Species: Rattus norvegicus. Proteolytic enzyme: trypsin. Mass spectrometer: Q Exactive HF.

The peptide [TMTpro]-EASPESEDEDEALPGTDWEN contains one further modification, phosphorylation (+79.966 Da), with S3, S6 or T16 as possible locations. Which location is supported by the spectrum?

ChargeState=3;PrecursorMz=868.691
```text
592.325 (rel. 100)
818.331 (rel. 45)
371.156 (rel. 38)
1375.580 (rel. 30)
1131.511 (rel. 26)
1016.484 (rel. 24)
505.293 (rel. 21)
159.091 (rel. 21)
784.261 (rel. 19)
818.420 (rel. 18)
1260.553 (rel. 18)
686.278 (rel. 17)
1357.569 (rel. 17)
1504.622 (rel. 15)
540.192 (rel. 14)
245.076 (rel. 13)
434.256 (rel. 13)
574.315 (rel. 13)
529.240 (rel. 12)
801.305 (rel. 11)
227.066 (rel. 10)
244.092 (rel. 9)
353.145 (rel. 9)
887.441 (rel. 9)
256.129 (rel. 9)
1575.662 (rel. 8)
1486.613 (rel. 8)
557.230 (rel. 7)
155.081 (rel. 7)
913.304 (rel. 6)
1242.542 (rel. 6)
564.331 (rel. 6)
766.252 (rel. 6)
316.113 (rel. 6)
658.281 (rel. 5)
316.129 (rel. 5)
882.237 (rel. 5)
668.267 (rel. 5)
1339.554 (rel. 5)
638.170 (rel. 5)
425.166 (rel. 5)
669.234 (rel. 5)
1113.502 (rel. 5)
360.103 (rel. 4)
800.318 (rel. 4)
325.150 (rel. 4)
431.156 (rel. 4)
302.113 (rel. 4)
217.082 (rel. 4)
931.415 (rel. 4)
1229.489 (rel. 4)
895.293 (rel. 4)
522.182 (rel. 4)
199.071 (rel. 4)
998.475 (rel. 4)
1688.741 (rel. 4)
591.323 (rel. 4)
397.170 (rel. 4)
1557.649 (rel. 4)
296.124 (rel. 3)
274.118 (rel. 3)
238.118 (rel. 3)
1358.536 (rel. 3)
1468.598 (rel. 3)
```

b3 at 592.325 and b5 at 818.420: consistent with S6, not with S3. S6 accounts for y7 at 818.331, y8 at 931.415 and b8 at 1229.489, which T16 cannot do. The modified site is S6, giving [TMTpro]-EASPES[Phospho]EDEDEALPGTDWEN.

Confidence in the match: 0.98
What each peak is:
mz,ion
818.331,y7
931.415,y8
434.256,b1
505.293,b2
592.325,b3
818.420,b5
1229.489,b8
1358.536,b9
244.092,y2-18
245.076,y2-17
431.156,y3-17
800.318,y7-18
801.305,y7-17
574.315,b3-18
887.441,b6-98
1016.484,b7-98
1260.553,b9-98
1504.622,b11-98
1575.662,b12-98
1688.741,b13-98
564.331,a3
155.081,int. PG
199.071,int. TD-18
217.082,int. TD
238.118,int. ASP-18
256.129,int. ASP
274.118,int. DW-28
302.113,int. DW
316.113,int. DEA
316.129,int. WE
360.103,int. DED
371.156,int. PGTD
638.170,int. PES[Phospho]ED
686.278,int. PGTDWE
159.091,immonium W